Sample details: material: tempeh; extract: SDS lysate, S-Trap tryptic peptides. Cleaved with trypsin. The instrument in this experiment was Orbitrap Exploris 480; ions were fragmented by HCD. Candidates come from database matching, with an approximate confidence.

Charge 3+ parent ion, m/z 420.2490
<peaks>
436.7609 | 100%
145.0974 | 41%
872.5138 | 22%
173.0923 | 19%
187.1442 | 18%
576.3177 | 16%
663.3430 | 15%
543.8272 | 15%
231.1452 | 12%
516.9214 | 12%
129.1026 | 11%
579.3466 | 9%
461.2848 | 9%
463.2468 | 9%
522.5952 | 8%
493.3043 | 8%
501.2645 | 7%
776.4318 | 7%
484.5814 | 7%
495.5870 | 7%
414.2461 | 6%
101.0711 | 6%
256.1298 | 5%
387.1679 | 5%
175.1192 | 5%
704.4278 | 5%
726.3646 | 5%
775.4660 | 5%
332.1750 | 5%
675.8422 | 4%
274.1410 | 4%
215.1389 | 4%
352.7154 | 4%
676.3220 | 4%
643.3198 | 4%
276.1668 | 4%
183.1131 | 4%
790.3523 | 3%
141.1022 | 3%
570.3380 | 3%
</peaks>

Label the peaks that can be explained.
175.1192 y1, 463.2468 y3, 704.4278 y5, 352.7154 y5²⁺, 775.4660 y6, 872.5138 y7, 436.7609 y7²⁺, 493.3043 y8²⁺, 543.8272 y9²⁺, 579.3466 y10²⁺, 173.0923 b2, 274.1410 b3, 570.3380 y10-H2O²⁺, 256.1298 b3-H2O, 145.0974 a2, 414.2461 precursor-H2O³⁺, 187.1442 int(TI-CO), 215.1389 int(TI)

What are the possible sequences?
TATIPAKLC[Carbamidomethyl]KR (very strong)